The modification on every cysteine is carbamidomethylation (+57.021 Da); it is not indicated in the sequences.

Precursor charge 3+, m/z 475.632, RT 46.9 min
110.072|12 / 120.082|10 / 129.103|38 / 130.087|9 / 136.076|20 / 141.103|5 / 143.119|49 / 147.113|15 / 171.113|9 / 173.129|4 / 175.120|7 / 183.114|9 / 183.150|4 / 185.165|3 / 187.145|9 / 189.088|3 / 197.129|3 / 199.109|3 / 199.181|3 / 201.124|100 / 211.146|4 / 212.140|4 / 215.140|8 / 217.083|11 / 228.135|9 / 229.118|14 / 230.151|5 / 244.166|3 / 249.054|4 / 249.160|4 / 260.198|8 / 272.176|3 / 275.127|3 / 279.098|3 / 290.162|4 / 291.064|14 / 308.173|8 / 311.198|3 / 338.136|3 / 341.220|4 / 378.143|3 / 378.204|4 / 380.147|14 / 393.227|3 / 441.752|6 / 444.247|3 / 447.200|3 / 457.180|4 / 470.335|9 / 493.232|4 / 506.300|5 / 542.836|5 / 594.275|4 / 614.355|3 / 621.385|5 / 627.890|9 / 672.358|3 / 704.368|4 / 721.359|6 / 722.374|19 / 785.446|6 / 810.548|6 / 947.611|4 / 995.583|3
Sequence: GIGIHHGGLLPILK
Posterior probability: 0.98
Modified residues: none; Formula: C67H113N19O15; Backbone bonds with an ion: 10 of 13; Organism: Homo sapiens
What each peak is: 147.113 (y1), 260.198 (y2), 187.145 (y3^2+), 470.335 (y4), 810.548 (y8), 947.611 (y9), 542.836 (y10^2+), 627.890 (y12^2+), 171.113 (b2), 228.135 (b3), 341.220 (b4), 308.173 (b6^2+), 672.358 (b7), 129.103 (y1-18), 130.087 (y1-17), 143.119 (a2), 110.072 (imm(H))

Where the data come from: Organism(s): Homo sapiens. Protease: trypsin. The instrument was Q Exactive, and the fragmentation method was HCD.